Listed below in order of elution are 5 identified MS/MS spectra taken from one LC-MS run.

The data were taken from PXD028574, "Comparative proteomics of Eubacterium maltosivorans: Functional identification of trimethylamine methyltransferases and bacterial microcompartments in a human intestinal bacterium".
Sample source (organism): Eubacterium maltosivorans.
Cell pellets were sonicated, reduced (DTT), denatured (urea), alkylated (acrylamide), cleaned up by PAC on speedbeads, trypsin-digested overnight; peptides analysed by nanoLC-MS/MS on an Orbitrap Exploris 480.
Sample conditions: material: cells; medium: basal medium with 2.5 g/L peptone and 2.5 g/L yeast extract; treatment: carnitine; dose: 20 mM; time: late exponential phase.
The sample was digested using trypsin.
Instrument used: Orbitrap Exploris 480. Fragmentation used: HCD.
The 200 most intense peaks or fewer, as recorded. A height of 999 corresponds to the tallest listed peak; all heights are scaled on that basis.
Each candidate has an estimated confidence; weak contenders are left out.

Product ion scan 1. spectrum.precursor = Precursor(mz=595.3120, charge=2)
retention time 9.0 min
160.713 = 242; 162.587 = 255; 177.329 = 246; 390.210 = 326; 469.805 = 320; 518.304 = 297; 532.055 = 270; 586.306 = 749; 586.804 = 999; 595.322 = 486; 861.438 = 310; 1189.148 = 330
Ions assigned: 390.210 [y4], 518.304 [y5 +K], 861.438 [y8 +DDL], 586.306 [precursor-H2O^2], 586.804 [precursor-NH3^2]
Peptide call: QSIDDLKSGAR
Estimated confidence: 90%
Could also be: n/a

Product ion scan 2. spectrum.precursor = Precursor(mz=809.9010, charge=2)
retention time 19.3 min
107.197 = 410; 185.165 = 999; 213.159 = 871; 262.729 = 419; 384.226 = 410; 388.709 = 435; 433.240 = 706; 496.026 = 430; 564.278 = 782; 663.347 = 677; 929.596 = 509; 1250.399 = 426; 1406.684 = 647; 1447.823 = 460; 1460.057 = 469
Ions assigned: 433.240 [y4], 564.278 [y5 +M], 663.347 [y6 +V], 213.159 [b2 +LV], 185.165 [a2]
Peptide call: LVEENEEIVMGTQK
Estimated confidence: 90%
Could also be: n/a

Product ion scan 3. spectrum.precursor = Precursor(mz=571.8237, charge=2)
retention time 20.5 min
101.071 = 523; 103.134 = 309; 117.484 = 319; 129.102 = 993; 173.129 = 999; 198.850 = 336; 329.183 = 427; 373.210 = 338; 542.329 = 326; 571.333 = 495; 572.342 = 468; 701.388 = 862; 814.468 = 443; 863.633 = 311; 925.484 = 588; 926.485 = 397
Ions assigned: 373.210 [y3 +PEK], 701.388 [y7], 814.468 [y8 +I], 329.183 [b3 +SLQ], 129.102 [y1-H2O], 925.484 [y9-NH3], 173.129 [a2], 101.071 [imm. Q], 926.485 [y9-NH3 13C]
Peptide call: SLQIGLASPEK
Estimated confidence: 90%
Could also be: n/a

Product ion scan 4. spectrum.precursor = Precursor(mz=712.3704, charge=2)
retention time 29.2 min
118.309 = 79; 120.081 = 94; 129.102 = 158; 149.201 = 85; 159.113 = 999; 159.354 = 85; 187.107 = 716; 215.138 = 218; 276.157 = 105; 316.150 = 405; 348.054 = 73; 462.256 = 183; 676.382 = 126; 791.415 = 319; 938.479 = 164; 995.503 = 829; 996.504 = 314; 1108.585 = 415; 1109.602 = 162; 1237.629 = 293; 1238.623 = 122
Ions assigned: 276.157 [y2 +EK], 462.256 [y4 +SV], 676.382 [y6 +TL], 791.415 [y7 +D], 938.479 [y8 +F], 995.503 [y9 +G], 1108.585 [y10 +L], 1237.629 [y11 +E], 187.107 [b2 +SV], 316.150 [b3 +E], 129.102 [y1-H2O], 159.113 [a2], 215.138 [int(TL)], 120.081 [imm. F], 996.504 [y9 13C], 1238.623 [y11 13C]
Peptide call: SVELGFDTLSVEK
Estimated confidence: 99%
Could also be: n/a

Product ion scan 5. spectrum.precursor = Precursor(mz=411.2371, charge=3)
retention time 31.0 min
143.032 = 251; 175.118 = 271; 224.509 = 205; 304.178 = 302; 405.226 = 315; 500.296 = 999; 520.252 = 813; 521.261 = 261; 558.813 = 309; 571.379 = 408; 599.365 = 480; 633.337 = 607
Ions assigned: 175.118 [y1 +R], 405.226 [y3 +MV], 520.252 [y4 +D], 633.337 [y5 +L], 304.178 [b2 +RF], 500.296 [b4 +PV], 599.365 [b5 +V], 521.261 [y4 13C]
Peptide call: RFPVVLDMVR
Estimated confidence: 99%
Could also be: n/a